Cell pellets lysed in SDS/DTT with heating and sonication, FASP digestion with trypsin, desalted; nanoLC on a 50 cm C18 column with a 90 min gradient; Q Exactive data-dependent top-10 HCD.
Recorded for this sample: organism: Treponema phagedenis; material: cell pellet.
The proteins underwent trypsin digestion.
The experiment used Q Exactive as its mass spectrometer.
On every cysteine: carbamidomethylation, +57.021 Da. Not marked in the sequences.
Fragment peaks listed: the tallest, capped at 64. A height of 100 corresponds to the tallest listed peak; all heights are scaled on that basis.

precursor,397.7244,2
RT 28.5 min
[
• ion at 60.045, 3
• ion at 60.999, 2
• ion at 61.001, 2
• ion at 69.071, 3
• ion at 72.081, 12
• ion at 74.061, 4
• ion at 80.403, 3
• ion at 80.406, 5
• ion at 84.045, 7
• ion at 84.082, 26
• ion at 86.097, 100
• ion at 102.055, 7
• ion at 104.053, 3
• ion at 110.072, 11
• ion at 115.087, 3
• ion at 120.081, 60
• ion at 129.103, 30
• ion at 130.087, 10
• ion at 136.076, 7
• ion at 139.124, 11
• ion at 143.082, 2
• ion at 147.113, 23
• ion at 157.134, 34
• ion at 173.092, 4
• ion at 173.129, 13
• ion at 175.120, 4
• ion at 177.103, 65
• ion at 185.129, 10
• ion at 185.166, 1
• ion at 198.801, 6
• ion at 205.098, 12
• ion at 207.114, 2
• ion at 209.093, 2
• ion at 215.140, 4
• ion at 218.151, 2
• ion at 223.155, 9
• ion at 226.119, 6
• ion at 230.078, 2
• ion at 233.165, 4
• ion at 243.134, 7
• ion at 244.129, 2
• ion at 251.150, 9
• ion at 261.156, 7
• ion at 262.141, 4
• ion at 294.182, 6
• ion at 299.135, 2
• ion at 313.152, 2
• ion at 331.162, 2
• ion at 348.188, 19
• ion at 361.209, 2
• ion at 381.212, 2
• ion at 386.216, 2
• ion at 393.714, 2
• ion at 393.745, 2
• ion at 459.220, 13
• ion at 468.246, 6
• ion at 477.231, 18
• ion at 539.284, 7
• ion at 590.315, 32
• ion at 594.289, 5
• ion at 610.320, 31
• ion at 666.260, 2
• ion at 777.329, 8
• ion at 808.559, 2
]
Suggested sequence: ALAASSFK (99%)
Modified residues: none | Elemental formula: C36H59N9O11 | Calculated monoisotopic mass: 793.4334 Da | Error: +1.1 ppm | Intensity explained: 50% | Bonds covered: 6 of 7 | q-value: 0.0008 | Measured neutral mass: 793.434 Da | Residues whose order the peaks leave open: A1-L2
Fragment matches: 60.045: imm. S | 84.082: imm. K-NH3 | 86.097: imm. L/I | 115.087: AA-CO internal | 120.081: imm. F | 129.103: y1-H2O+ | 130.087: y1-NH3+ | 143.082: AA internal | 147.113: y1+ | 157.134: a2+ | 185.129: b2+ | 294.182: y2+ | 381.212: y3+ | 468.246: y4+ | 539.284: y5+ | 610.320: y6+